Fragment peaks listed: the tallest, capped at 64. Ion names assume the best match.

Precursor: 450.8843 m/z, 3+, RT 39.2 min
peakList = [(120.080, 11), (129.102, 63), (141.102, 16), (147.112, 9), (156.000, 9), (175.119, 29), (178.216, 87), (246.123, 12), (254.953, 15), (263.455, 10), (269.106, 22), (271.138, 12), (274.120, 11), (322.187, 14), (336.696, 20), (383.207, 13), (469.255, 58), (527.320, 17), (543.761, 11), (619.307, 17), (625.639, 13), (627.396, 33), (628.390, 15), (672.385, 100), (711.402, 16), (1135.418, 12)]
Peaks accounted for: 469.255 (y3); 175.119 (y1); 269.106 (b2); 322.187 (y2); 120.080 (immonium F)
Proposed peptide: HMQNEK(+114.04)FFR
Conf.: confident
Runners-up: none found
Formula: C59H87N19O16S
Monoisotopic mass: 1349.6299 Da
Precursor error: +0.9 ppm
Share of listed intensity explained: 21%
Bonds covered: 4 of 8
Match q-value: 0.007
From protein: Aryl hydrocarbon receptor (AHR, P35869)
Position in protein: 555-563
Organism: Homo sapiens
Neutral mass: 1349.631 Da

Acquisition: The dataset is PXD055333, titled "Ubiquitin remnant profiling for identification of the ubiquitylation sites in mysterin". This sample is of Homo sapiens origin. Conditions of this sample: strain: HEK293T; material: cells; genotype: mysterin RING finger and RZ finger mutant (H4014N/H4509A) overexpression; extract: K-ε-GG ubiquitin remnant peptide enrichment. Proteins were subjected to digestion with trypsin. Fragmentation was carried out by HCD, with Orbitrap Fusion Lumos as the instrument.